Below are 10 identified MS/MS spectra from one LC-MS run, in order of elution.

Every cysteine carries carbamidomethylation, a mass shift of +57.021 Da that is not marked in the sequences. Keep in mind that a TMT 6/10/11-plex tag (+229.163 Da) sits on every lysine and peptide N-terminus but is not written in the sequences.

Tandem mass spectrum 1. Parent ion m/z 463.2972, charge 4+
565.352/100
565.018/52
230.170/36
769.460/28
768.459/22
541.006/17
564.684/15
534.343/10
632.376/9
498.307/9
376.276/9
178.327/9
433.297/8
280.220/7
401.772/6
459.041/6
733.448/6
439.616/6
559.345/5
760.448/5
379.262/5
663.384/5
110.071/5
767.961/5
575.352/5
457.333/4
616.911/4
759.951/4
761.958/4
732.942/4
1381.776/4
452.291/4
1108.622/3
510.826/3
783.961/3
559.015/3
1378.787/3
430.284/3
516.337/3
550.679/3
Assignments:
376.28  y1 +K
534.34  y3 +GT
663.38  y4 +E
510.83  y5^2+ +K
632.38  y7^2+ +GW
439.62  b5^3+
516.34  y3-18
459.04  p-17^4+
230.17  whole tag
Rank 1: KGWKEGTK
Match confidence: 90%
Other candidates: none
Matched intensity: 20%
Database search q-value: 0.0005
Measured neutral mass: 1849.160 Da

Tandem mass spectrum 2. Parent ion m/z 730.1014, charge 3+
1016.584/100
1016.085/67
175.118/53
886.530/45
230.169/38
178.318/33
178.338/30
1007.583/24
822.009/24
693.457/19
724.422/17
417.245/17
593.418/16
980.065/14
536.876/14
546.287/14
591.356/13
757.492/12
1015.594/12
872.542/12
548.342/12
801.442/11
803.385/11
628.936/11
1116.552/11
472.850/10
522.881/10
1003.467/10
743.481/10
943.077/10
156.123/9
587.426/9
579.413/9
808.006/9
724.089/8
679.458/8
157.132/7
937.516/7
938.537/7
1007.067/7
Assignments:
175.12  y1 +R
417.25  y3 +LE
546.29  y4 +E
803.39  y6 +QE
1003.47  y8 +AE
1116.55  y9 +L
801.44  y11^2+ +KQ
587.43  b1 +K
472.85  b2^2+ +K
536.88  b3^2+ +Q
593.42  b4^2+ +L
628.94  b5^2+ +A
693.46  b6^2+ +E
757.49  b7^2+ +Q
822.01  b8^2+ +E
886.53  b9^2+ +E
943.08  b10^2+ +L
1007.58  b11^2+ +E
724.42  p-17^3+
230.17  whole tag
Rank 1: KKQLAEQEELER
Match confidence: 99%
Other candidates: none
Matched intensity: 50%
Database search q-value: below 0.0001
Measured neutral mass: 2187.282 Da

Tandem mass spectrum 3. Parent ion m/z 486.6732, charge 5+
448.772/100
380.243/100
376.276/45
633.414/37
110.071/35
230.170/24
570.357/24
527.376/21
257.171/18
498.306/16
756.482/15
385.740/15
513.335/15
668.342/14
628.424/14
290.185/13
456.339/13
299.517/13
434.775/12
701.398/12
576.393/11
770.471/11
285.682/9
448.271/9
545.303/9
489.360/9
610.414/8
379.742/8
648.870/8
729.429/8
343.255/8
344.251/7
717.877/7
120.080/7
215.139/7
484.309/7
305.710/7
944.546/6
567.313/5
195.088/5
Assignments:
376.28  y1 +K
489.36  y2 +L
576.39  y3 +S
633.41  y4 +G
770.47  y5 +H
385.74  y5^2+
567.31  y8^2+ +FSE
668.34  y10^2+ +SD
717.88  y11^2+ +V
380.24  b3^2+ +GKD
448.77  b4^2+ +H
299.52  b4^3+
498.31  b5^2+ +V
648.87  b8^2+ +VSD
195.09  int. HG
110.07  immonium H
120.08  immonium F
230.17  whole tag
Rank 1: GKDHVVSDFSEHGSLK
Match confidence: 99%
Other candidates: none
Matched intensity: 65%
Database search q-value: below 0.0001
Measured neutral mass: 2428.330 Da

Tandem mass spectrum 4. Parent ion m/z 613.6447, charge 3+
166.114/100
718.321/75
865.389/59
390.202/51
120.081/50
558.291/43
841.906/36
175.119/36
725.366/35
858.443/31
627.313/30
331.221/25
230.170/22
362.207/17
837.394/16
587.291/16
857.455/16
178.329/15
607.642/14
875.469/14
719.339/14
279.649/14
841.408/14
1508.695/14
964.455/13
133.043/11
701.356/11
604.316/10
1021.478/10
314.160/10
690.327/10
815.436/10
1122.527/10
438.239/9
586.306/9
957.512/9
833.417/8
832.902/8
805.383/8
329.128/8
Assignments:
175.12  y1 +R
331.22  y2 +R
166.11  y2^2+
604.32  y5 +TGD
875.47  y8 +GTI
438.24  y8^2+
725.37  y13^2+
390.20  b1 +C
558.29  b3 +PA
718.32  b4 +C
865.39  b5 +F
964.46  b6 +V
1021.48  b7 +G
1122.53  b8 +T
1508.70  b12
832.90  b13^2+ +R
586.31  y5-18
587.29  y5-17
857.46  y8-18
858.44  y8-17
957.51  y9-17
362.21  a1
690.33  a4
837.39  a5
607.64  p-18^3+
329.13  int. PAC
120.08  immonium F
133.04  immonium C(cam)
230.17  whole tag
Rank 1: CPACFVGTITGDRR
Match confidence: 99%
Other candidates: none
Matched intensity: 81%
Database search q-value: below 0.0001
Measured neutral mass: 1837.912 Da

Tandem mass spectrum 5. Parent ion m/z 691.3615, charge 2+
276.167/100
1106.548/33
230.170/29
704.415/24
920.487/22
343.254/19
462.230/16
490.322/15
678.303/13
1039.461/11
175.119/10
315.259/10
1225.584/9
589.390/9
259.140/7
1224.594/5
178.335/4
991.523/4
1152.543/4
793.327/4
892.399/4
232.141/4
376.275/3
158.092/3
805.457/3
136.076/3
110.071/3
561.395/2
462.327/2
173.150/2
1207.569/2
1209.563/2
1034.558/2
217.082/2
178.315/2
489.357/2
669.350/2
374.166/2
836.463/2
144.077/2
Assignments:
175.12  y1 +R
276.17  y2 +T
462.23  y4 +AD
678.30  y6 +TD
793.33  y7 +D
892.40  y8 +V
1039.46  y9 +F
343.25  b1 +L
490.32  b2 +F
589.39  b3 +V
704.42  b4 +D
805.46  b5 +T
920.49  b6 +D
991.52  b7 +A
1106.55  b8 +D
158.09  y1-17
259.14  y2-17
374.17  y3-17
315.26  a1
462.33  a2
561.40  a3
217.08  int. DT
230.17  whole tag
Rank 1: LFVDTDADTR
Match confidence: 99%
Other candidates: none
Matched intensity: 87%
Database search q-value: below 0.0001
Measured neutral mass: 1380.708 Da

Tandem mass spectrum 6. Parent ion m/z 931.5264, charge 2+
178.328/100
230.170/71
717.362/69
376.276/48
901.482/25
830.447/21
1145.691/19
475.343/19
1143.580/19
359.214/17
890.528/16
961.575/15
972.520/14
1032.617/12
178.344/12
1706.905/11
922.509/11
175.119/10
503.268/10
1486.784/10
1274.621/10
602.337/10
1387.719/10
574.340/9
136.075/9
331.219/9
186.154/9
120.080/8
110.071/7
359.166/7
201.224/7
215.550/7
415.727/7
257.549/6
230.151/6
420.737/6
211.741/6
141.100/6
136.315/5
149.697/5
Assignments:
376.28  y1 +K
475.34  y2 +V
890.53  y6
961.58  y7 +A
1032.62  y8 +A
1145.69  y9 +I
359.21  b1 +E
503.27  b3 +SG
602.34  b4 +V
717.36  b5 +D
830.45  b6 +I
901.48  b7 +A
972.52  b8 +A
1143.58  b10 +GN
1274.62  b11 +M
1387.72  b12 +L
1486.78  b13 +V
331.22  a1
574.34  a4
922.51  p-18^2+
230.17  whole tag
Rank 1: ESGVDIAAGNMLVK
Match confidence: 99%
Other candidates: none
Matched intensity: 66%
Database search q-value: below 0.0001
Measured neutral mass: 1861.038 Da

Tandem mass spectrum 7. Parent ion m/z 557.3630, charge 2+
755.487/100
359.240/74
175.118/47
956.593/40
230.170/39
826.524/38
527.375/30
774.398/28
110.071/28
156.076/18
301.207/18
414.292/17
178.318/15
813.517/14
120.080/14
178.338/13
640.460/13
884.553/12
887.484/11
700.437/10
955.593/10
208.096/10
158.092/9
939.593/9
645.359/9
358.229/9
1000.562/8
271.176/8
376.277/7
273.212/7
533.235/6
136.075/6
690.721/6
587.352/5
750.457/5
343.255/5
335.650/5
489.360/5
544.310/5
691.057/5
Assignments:
175.12  y1 +R
359.24  y3 +AL
587.35  y5 +LD
700.44  y6 +L
813.52  y7 +L
301.21  b1 +A
414.29  b2 +L
527.38  b3 +L
640.46  b4 +L
755.49  b5 +D
826.52  b6 +A
158.09  y1-17
271.18  y2-17
273.21  a1
230.17  whole tag
Rank 1: ALLLDALR
Match confidence: 99%
Other candidates: none
Matched intensity: 60%
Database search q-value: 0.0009
Measured neutral mass: 1112.711 Da

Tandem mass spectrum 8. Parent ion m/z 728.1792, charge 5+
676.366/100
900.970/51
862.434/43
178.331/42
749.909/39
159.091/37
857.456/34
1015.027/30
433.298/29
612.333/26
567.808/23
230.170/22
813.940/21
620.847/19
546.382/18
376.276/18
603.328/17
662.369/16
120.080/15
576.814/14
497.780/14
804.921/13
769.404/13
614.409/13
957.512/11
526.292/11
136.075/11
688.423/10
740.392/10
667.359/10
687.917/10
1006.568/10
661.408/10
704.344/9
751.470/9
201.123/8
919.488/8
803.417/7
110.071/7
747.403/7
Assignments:
376.28  y1 +K
433.30  y2 +G
546.38  y3 +I
661.41  y4 +D
919.49  y6 +EE
749.91  y10^2+
813.94  y11^2+ +Q
857.46  y12^2+ +S
900.97  y13^2+ +S
957.51  y14^2+ +L
1015.03  y15^2+ +D
614.41  b4
751.47  b5 +H
497.78  b7^2+ +DQ
526.29  b8^2+ +G
576.81  b9^2+ +T
612.33  b10^2+ +A
676.37  b11^2+ +Q
769.40  b12^2+ +W
804.92  b13^2+ +A
862.43  b14^2+ +D
567.81  b9-18^2+
603.33  b10-18^2+
667.36  b11-18^2+
201.12  int. VT
110.07  immonium H
120.08  immonium F
136.08  immonium Y
159.09  immonium W
230.17  whole tag
Rank 1: AVTLHDQGTAQWADLSSQFYLREEDIGK
Match confidence: 99%
Other candidates: none
Matched intensity: 83%
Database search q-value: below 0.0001
Measured neutral mass: 3635.860 Da

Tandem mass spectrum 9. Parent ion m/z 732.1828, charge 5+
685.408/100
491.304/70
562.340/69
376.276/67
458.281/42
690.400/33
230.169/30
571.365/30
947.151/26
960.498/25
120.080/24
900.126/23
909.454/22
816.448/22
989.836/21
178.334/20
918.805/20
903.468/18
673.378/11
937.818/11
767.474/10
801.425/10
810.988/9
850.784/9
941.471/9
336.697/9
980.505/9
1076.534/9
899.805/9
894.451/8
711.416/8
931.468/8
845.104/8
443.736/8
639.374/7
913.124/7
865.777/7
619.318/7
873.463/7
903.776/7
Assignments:
376.28  y1 +K
491.30  y2 +D
562.34  y3 +A
690.40  y4 +Q
850.78  y18^3+
899.81  y19^3+ +F
918.81  y20^3+ +G
458.28  b2 +ID
571.37  b3 +I
685.41  b4 +N
816.45  b5 +M
960.50  b7 +SG
865.78  b19^3+
909.45  b20^3+ +M
947.15  b21^3+ +L
989.84  b22^3+ +Q
673.38  y4-17
336.70  y4-18^2+
801.43  y5-17
120.08  immonium F
230.17  whole tag
Rank 1: IDINMSGFNETDDLKRAESMLQQADK
Match confidence: 99%
Other candidates: none
Matched intensity: 77%
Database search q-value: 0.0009
Measured neutral mass: 3655.878 Da

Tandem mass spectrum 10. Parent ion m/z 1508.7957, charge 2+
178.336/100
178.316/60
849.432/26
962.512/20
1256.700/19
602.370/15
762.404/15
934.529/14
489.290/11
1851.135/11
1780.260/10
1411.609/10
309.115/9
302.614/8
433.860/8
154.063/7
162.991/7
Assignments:
1256.70  y11
489.29  b3 +SAT
602.37  b4 +L
762.40  b5 +C
849.43  b6 +S
962.51  b7 +L
Rank 1: SATLCSLPSCPPFIPLNFEATPIVR
Match confidence: 90%
Other candidates: none
Matched intensity: 31%
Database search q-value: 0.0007
Measured neutral mass: 3015.577 Da

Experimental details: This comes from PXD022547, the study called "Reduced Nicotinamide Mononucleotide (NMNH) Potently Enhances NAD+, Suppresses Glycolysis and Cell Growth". Sample: Homo sapiens. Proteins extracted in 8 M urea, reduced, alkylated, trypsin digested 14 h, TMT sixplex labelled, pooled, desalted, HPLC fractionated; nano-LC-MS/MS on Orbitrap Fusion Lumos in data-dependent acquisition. Protein digestion was performed with trypsin. How were the spectra acquired? On Orbitrap Fusion Lumos, using HCD.